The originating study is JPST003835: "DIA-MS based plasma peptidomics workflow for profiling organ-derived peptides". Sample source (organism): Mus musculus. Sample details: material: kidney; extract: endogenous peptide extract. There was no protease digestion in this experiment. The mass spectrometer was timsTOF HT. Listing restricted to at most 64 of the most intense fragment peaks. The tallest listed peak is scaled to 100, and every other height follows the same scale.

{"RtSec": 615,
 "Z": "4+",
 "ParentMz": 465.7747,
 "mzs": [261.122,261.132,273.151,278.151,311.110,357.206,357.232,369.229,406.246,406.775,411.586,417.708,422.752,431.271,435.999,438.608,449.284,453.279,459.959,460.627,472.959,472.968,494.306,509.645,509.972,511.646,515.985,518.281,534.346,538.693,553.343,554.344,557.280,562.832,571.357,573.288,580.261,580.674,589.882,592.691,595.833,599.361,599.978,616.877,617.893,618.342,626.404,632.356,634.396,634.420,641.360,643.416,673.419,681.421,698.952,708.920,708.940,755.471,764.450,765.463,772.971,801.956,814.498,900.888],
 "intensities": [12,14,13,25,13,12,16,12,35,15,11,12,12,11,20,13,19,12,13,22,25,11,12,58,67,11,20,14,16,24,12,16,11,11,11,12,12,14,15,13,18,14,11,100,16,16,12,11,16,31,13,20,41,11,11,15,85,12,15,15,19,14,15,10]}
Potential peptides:
  SDLQALGSKVKAQKKKM (0.99)
Mods: none | Theoretical neutral mass: 1859.0663 Da | Backbone bonds with an ion: 9 of 16 | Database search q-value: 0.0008 | Protein match: All-trans-retinol 13,14-reductase (Retsat, Q64FW2) | Residues: 593-609 | Measured neutral mass: 1859.070 Da
Fragment matches: y_11²⁺ = 616.877; y_13²⁺ = 708.940; y_12²⁺ = 673.419; y_3 = 406.246; y_2 = 278.151; y_13³⁺ = 472.959; y_12³⁺ = 449.284; y_14²⁺ = 772.971; y_4 = 534.346; y_14-NH3²⁺ = 764.450; y_15³⁺ = 553.343; y_2-NH3 = 261.122; y_7-NH3²⁺ = 422.752; y_11³⁺ = 411.586; y_7²⁺ = 431.271